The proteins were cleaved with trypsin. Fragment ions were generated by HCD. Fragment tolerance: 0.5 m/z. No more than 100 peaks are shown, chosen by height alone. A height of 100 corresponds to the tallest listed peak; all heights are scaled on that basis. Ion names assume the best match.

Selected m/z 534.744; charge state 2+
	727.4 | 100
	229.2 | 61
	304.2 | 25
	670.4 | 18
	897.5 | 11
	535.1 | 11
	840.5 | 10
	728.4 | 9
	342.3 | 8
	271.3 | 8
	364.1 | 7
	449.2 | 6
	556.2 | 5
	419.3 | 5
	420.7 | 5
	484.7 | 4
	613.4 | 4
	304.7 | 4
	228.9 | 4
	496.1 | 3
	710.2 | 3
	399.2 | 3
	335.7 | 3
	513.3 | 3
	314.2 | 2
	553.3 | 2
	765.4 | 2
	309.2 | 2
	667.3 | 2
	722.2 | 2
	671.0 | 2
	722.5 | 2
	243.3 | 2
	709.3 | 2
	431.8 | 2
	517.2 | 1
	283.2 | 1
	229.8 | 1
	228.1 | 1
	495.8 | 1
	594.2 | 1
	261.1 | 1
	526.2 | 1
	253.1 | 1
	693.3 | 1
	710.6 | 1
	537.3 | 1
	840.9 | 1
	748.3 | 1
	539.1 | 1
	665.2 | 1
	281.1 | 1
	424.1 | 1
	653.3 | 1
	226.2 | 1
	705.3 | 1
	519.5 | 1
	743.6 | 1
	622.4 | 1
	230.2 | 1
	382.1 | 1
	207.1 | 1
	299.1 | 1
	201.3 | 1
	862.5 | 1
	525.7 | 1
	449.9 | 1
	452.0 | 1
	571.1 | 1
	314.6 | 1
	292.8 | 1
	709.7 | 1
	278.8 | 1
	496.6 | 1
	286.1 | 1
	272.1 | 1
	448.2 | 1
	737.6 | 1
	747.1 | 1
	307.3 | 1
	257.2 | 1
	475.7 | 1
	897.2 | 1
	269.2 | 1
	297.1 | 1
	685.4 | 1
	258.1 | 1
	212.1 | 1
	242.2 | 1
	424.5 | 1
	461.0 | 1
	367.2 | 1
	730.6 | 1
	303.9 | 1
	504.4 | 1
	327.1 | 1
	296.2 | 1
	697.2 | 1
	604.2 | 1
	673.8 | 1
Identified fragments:
229.2 b3
304.2 y2
314.2 a4
335.7 y6^2
342.3 b4
364.1 y7^2
399.2 b5
419.3 y3
420.7 y8^2
449.2 y9^2
484.7 y10^2
513.3 b7
556.2 y4
613.4 y5
670.4 y6
727.4 y7
728.4 y7+i
765.4 b9
840.5 y8
897.5 y9
Likeliest peptide: [Carbamyl]-GAGLGGGHDER
Confidence: strong, 90%
Could also be: none
Molecular formula: C41H65N17O17 | Theoretical neutral mass: 1067.4744 Da | Matched intensity: 73% | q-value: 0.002 | Measured neutral mass: 1067.473 Da | Order not fixed by the main ion series: E10-R11